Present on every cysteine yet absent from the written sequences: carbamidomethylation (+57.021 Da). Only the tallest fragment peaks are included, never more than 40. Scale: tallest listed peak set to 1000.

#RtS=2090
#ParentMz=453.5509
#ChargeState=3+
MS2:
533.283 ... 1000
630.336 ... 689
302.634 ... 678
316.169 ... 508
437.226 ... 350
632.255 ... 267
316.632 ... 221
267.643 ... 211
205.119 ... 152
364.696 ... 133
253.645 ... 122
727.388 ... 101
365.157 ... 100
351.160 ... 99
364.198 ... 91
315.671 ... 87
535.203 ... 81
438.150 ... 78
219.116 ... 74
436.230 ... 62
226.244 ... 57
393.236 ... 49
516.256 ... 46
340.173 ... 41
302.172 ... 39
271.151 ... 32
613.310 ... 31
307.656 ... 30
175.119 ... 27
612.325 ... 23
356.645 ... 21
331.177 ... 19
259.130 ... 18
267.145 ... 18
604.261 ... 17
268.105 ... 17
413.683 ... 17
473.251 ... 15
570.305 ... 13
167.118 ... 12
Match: NRS(ph)PPPPPGGFR
Estimated confidence: 99%
Modified residues: phosphorylation on S3; Monoisotopic mass: 1357.6292 Da; Mass error: +1.2 ppm; Explained intensity: 77%; Order not fixed by the main ion series: N1-R2, G9-F11
Peak annotations: 533.28: y5+ | 630.34: y6+ | 316.17: b6-H3PO4++ | 437.23: b4-H3PO4+ | 632.26: b5+ | 316.63: b5++ | 267.64: b5-H3PO4++ | 364.70: b7-H3PO4++ | 727.39: y7+ | 365.16: b6++ | 364.20: y7++ | 315.67: y6++ | 535.20: b4+ | 438.15: b3+ | 219.12: b4-H3PO4++ | 436.23: y4+ | 516.26: y5-NH3+ | 340.17: b3-H3PO4+ | 271.15: b2+ | 613.31: y6-NH3+ | 175.12: y1+ | 356.65: b6-NH3++ | 267.15: y5++ | 604.26: a5+ | 268.11: b4++ | 413.68: b7++

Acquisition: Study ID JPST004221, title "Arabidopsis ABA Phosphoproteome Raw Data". Taxonomy: Arabidopsis thaliana. Recorded for this sample: strain: Col-0; genotype: wild type; material: root; treatment: abscisic acid (ABA); dose: 50 µM; time: 0 min; extract: phosphopeptide enrichment (HAMMOC). For digestion, trypsin was used. Run on Q Exactive, fragmented with HCD.